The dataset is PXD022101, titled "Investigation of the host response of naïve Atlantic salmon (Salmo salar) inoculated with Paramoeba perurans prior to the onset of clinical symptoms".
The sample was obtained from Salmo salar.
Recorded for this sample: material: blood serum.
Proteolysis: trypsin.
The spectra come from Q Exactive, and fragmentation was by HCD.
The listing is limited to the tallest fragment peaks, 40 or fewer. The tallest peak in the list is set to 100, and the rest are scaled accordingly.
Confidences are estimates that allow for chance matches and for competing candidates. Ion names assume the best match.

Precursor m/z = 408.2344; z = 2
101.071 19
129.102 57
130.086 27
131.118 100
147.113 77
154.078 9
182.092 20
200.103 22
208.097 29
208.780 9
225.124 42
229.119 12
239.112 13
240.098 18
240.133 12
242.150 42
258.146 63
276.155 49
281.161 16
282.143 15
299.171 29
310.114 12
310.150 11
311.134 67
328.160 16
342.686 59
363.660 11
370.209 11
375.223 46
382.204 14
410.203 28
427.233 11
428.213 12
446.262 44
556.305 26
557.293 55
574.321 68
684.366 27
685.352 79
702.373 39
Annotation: y1+ = 147.11, y2+ = 276.16, y3+ = 375.22, y4+ = 446.26, y5+ = 574.32, y6+ = 702.37, b2+ = 242.15, b3+ = 370.21, y1-H2O+ = 129.10, y1-NH3+ = 130.09, y2-H2O+ = 258.15, y5-H2O+ = 556.31, y5-NH3+ = 557.29, y6-H2O+ = 684.37, y6-NH3+ = 685.35, y6-H2O++ = 342.69, b2-NH3+ = 225.12, int QA = 200.10, int VE = 229.12, int QAV = 299.17, int QQA = 328.16, int QQAV = 427.23, int QAVE = 428.21, Q immonium = 101.07
Suggested sequence: IQQAVEK (confidence 99%)
Modified residues: none | Molecular formula: C35H62N10O12 | Monoisotopic mass: 814.4549 Da | Mass error: -0.8 ppm | Backbone bonds with an ion: 6 of 6 | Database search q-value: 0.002 | Observed mass: 814.454 Da | Residues the ladder does not order: none